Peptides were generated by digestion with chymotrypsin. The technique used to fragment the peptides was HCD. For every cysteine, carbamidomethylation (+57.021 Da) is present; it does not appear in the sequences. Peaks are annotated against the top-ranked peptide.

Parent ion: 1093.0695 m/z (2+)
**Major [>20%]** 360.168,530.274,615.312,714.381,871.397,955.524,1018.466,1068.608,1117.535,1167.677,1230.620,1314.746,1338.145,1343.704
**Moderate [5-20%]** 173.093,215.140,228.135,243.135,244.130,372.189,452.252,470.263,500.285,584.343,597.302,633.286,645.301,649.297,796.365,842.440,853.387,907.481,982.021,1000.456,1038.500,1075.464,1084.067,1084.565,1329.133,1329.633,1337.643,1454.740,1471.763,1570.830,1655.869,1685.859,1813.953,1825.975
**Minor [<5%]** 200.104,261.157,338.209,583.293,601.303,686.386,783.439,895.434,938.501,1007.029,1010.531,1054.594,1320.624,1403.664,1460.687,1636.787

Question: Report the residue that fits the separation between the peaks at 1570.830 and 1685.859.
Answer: Gap 115.029: aspartate (D), residue mass 115.027.

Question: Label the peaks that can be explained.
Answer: 360.168: y3 +HGF | 530.274: y5 +GI | 645.301: y6 +D | 871.397: y8 +PE | 1018.466: y9 +F | 1117.535: y10 +V | 1230.620: y11 +I | 1343.704: y12 +I | 1471.763: y13 +Q | 1570.830: y14 +V | 1685.859: y15 +D | 1813.953: y16 +K | 907.481: y16^2 | 1007.029: y18^2 +AQ | 173.093: b2 +TA | 244.130: b3 +A | 372.189: b4 +Q | 500.285: b5 +K | 615.312: b6 +D | 714.381: b7 +V | 842.440: b8 +Q | 955.524: b9 +I | 1068.608: b10 +I | 1167.677: b11 +V | 584.343: b11^2 | 1314.746: b12 +F | 1655.869: b15 +PED | 1825.975: b17 +GI | 982.021: b18^2 +H | 1010.531: b19^2 +G | 853.387: y8-18 | 1000.456: y9-18 | 1454.740: y13-17 | 597.302: b6-18 | 938.501: b9-17 | 686.386: a7 | 1084.067: precursor-18^2 | 1084.565: precursor-17^2 | 200.104: AQ internal | 228.135: VQ internal | 649.297: PEDGIH internal

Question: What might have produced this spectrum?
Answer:
* TAAQKDVQIIVFPEDGIHGF [0.99]

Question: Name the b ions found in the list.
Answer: b2, b3, b4, b5, b6, b7, b8, b9, b10, b11, b12, b15, b17, b18 and b19.

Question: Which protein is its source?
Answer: Biotinidase (BTD, P43251), residues 99 to 118.

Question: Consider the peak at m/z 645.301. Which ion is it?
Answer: The peak at m/z 645.301 belongs to y6, i.e. the last 6 residues (DGIHGF), charge 1+.